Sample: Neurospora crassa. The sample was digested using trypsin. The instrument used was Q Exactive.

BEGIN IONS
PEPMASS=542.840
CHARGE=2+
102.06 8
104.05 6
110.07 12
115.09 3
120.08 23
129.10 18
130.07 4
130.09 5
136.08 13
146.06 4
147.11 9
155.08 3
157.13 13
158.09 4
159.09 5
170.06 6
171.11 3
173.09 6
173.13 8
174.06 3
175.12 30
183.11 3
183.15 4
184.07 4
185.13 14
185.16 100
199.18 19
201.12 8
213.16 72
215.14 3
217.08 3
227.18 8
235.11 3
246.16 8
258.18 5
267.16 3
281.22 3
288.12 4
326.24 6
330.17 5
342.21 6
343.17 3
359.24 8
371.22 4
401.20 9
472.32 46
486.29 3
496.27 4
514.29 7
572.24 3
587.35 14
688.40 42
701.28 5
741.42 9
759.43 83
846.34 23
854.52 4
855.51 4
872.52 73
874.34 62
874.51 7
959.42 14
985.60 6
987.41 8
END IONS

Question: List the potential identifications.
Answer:
#1 VLIATDLLAR (secure, 99%)

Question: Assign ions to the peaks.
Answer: int AT-H2O 155.08, int IA-CO 157.13, y1-NH3 158.09, int AT 173.09, y1 175.12, int IA 185.13, a2 185.16, int LI-CO 199.18, b2 213.16, int TD 217.08, int LI 227.18, y2 246.16, int ATD 288.12, b3 326.24, int TDL 330.17, y3-NH3 342.21, y3 359.24, y7-H2O++ 371.22, int IATD 401.20, y4 472.32, y5 587.35, y6 688.40, y7-H2O 741.42, y7 759.43, y8-H2O 854.52, y8 872.52, y9 985.60

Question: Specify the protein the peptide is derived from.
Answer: ATP-dependent RNA helicase eIF4A (tif-1, Q7RV88), residues 316 to 325.

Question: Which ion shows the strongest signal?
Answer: The peak at m/z 185.16 comes from a2, that is, the first 2 residues (VL), charge 1+, minus CO.

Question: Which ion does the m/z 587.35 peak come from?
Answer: Assignment for m/z 587.35: y5, i.e. the last 5 residues (DLLAR), charge 1+.

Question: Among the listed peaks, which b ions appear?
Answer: b2 and b3.